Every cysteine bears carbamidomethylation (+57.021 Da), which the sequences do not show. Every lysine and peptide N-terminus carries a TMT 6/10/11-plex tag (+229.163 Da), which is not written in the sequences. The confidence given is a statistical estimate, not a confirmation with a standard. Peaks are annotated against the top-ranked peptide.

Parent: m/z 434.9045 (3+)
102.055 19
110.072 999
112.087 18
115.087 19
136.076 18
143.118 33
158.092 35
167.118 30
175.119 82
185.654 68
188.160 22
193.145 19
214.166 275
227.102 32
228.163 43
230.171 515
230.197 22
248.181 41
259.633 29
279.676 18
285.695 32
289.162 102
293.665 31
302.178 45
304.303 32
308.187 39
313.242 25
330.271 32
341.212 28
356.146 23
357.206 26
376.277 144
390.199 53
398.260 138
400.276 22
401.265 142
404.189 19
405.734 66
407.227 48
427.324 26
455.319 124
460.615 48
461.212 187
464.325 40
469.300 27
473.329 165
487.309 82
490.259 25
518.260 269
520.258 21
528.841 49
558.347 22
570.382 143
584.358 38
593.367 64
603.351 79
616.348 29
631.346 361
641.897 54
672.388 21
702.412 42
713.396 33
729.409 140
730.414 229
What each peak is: 175.12 -> y1 +R; 289.16 -> y3 +GG; 404.19 -> y4 +D; 461.21 -> y5 +G; 400.28 -> b2 +VA; 487.31 -> b3 +S; 558.35 -> b4 +A; 672.39 -> b6 +GG; 729.41 -> b7 +G; 158.09 -> y1-NH3; 469.30 -> b3-H2O; 112.09 -> immonium R-NH3; 230.17 -> cleaved tag
Match: VASAGGGIGDGGR, probability 0.90
Modified residues: only the fixed ones
Elemental formula: C50[13C]4H92N17[15N]O19
Monoisotopic mass: 1301.6891 Da
Intensity explained: 22%
Backbone bonds with an ion: 9 of 12
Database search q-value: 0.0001
Protein match: Dynamin-1-like protein (Dnm1l, O35303)
Residues: 583-595
Neutral mass: 1301.692 Da
Stretches of unproven order: V1-A2

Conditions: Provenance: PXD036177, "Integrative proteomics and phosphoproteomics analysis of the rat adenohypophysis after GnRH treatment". Source species: Rattus norvegicus. Adenohypophysis lysed in 8 M urea, reduced, alkylated, trypsin digested, TMT labelled, high-pH reverse-phase fractionated, IMAC phosphopeptide enrichment; EASY-nLC 1200 nanoLC coupled to Q Exactive HF-X, DDA, MaxQuant. The sample: material: adenohypophysis; multiplexed conditions: negative control and GnRH (gonadorelin) treated. Protease: trypsin. MS/MS fragmentation: HCD.